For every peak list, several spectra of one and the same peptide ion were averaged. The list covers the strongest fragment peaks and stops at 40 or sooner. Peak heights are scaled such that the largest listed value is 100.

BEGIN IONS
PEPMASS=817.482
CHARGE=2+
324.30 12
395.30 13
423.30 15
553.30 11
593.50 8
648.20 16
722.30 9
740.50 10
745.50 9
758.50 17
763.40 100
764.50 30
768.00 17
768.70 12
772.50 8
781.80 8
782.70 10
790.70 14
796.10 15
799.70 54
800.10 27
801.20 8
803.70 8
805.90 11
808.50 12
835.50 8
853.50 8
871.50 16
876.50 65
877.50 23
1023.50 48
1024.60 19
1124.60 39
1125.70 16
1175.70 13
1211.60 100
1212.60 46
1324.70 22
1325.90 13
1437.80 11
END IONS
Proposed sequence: VPLISTFIPIFGTTK (99%)
Molecular formula: C80H128N16O20
Share of listed intensity explained: 72%
Bond coverage: 9 of 14
Taxon: Schizosaccharomyces pombe
Order not shown by the fragments: P9-I10, F11-K15
Fragment matches:
553.30: y5
763.40: y7
876.50: y8
1023.50: y9
1124.60: y10
1211.60: y11
1324.70: y12
1437.80: y13
768.00: y14++
423.30: b4
758.50: b7
871.50: b8
593.50: b6-H2O
740.50: b7-H2O
853.50: b8-H2O
395.30: a4
808.50: precursor-H2O++
764.50: y7 13C
877.50: y8 13C
1024.60: y9 13C
1125.70: y10 13C
1212.60: y11 13C

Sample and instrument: The sample was sourced from Schizosaccharomyces pombe. These are CID spectra. Fragments were measured at unit resolution, so match them within 0.5 m/z.